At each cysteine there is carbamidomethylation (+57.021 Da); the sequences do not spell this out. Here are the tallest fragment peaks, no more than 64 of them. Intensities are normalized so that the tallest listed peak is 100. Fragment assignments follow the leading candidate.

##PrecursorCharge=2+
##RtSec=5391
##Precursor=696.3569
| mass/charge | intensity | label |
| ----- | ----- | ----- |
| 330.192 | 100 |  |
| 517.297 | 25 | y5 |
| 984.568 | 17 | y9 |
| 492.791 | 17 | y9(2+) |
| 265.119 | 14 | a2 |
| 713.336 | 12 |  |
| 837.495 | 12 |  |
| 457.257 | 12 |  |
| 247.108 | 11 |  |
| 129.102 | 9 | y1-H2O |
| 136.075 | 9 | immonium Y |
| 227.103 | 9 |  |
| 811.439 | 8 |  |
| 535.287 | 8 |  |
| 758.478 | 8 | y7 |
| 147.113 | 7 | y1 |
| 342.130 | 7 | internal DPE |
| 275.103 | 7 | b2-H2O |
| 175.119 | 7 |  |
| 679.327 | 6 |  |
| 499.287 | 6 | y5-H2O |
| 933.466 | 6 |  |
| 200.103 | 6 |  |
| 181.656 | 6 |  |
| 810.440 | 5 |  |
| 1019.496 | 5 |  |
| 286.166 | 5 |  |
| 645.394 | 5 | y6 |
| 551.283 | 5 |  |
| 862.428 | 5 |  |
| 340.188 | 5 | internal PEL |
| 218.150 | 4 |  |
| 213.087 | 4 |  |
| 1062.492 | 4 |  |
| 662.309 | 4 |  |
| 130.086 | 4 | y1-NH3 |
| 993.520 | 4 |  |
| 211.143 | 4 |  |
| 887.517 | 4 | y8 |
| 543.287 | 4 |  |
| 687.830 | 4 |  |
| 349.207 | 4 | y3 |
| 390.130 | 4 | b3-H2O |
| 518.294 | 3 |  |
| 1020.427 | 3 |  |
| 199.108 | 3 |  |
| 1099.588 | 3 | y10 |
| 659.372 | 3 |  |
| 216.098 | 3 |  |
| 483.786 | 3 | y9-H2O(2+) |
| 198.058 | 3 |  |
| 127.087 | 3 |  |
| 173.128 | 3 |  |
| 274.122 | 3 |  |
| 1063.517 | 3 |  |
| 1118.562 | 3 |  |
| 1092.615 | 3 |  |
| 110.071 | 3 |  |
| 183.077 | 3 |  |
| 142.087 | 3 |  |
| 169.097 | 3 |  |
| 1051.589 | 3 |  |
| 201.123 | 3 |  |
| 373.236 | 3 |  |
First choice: EYDPELKPATTK (0.99)
Modifications: none
Chemical formula: C62H98N14O22
Explained intensity: 33%
Bond coverage: 8 of 11
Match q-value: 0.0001
Observed mass: 1390.699 Da
Residues the ladder does not order: E1-Y2, P8-A9

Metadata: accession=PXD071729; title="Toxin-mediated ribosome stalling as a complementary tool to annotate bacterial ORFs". The sample was sourced from Mycobacterium tuberculosis H37Rv. Digested with trypsin. The instrument in this experiment was Orbitrap Eclipse.